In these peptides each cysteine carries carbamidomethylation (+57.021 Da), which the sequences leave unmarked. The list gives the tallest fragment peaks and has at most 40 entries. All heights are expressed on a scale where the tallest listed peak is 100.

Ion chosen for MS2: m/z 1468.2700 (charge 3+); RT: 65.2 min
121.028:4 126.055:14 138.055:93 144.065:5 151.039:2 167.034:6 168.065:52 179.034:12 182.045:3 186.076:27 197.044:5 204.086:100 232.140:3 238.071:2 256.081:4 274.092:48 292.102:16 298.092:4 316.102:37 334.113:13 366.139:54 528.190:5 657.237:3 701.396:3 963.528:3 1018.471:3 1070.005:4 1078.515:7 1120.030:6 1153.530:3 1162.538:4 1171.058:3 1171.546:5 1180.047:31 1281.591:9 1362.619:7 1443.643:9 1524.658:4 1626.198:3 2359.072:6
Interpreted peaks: -
Candidates: unidentified

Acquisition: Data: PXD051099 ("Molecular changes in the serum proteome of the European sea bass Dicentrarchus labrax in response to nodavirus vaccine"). Origin (species): Dicentrarchus labrax. The study characterises the serum proteome of European sea bass by shotgun proteomics and compares serum from fish vaccinated against red-spotted grouper nervous necrosis nodavirus (RGNNV) with serum from unvaccinated fish. Recorded for this sample: material: blood serum. Protein cleavage by trypsin. The instrument in this experiment was Orbitrap Exploris 480.